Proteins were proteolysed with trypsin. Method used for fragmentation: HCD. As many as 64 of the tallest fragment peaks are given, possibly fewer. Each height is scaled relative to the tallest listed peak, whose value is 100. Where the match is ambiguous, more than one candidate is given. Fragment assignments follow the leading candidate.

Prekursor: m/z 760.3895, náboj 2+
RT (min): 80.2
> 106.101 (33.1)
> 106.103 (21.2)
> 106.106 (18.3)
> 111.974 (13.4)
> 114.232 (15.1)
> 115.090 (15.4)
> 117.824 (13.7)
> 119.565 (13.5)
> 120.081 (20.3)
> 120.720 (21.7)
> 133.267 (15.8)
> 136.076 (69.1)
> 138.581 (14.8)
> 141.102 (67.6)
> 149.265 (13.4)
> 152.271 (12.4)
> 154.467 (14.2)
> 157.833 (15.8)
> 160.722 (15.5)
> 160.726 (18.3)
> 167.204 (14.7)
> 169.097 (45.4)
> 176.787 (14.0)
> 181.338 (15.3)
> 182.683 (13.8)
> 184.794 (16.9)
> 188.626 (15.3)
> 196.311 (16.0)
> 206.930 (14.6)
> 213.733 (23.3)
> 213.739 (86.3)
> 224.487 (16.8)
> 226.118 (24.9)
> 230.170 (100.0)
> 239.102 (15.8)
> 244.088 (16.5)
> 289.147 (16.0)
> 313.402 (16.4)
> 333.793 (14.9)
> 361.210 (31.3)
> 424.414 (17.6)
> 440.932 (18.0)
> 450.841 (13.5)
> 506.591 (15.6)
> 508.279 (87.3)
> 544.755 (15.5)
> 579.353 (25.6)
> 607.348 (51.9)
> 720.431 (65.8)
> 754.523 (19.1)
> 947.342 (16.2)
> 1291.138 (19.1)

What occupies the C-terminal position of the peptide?
Tyrosine [Y].

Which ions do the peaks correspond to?
120.081 F immonium, 136.076 Y immonium, 226.118 PAG internal, 230.170 cleaved tag, 239.102 y2, 361.210 b1, 508.279 b2, 579.353 a3, 607.348 b3, 720.431 b4

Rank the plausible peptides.
* (tmt)-MFVLYETPAGY, probability 98%

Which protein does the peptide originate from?
Nucleolar protein 58 (nop5, Q9VM69), residues 1 to 11 (not unique: other genes encoding it, 1).

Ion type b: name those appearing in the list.
b1, b2, b3 and b4.

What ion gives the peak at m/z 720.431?
Ion: b4. m/z: 720.431. Corresponds to the first 4 residues (MFVL), charge 1+.